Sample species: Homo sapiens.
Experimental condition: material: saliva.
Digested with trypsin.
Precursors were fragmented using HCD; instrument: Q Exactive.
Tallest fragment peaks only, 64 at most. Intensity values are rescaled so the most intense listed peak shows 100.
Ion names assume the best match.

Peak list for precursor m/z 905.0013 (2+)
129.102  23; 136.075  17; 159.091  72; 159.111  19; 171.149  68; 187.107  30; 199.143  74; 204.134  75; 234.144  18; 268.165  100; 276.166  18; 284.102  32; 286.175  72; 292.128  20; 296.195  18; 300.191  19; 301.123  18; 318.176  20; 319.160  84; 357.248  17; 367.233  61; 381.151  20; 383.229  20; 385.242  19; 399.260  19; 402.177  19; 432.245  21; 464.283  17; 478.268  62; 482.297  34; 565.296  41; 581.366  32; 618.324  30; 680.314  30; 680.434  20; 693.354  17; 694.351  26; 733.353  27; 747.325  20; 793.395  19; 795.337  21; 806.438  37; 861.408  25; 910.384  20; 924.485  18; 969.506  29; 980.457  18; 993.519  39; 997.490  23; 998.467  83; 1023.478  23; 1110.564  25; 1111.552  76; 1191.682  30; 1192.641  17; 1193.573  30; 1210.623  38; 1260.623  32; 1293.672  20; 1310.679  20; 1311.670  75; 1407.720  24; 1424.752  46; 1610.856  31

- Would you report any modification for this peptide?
  Yes, it has deamidation on N14.

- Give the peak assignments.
  y2 +GK 204.134 | y3 +N[Deamidated] 319.160 | y4 +L 432.245 | y5 +W 618.324 | y6 +D 733.353 | y7 +Q 861.408 | y8 +H 998.467 | y9 +L 1111.552 | y10 +V 1210.623 | y11 +T 1311.670 | y12 +L 1424.752 | y14 +SV 1610.856 | b2 +VV 199.143 | b3 +S 286.175 | b4 +V 385.242 | b11 1191.682 | y1-H2O 129.102 | y2-NH3 187.107 | y8-H2O 980.457 | y12-NH3 1407.720 | b3-H2O 268.165 | b4-H2O 367.233 | b6-H2O 581.366 | b7-H2O 680.434 | a2 171.149 | a4 357.248 | int. SVL 300.191 | int. HQD 381.151 | int. VSVL 399.260 | imm(W) 159.091

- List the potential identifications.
  VVSVLTVLHQDWLN[Deamidated]GK
P(correct): 0.98

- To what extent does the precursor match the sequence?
  We calculate m/z 904.9989, so the error is +2.7 ppm.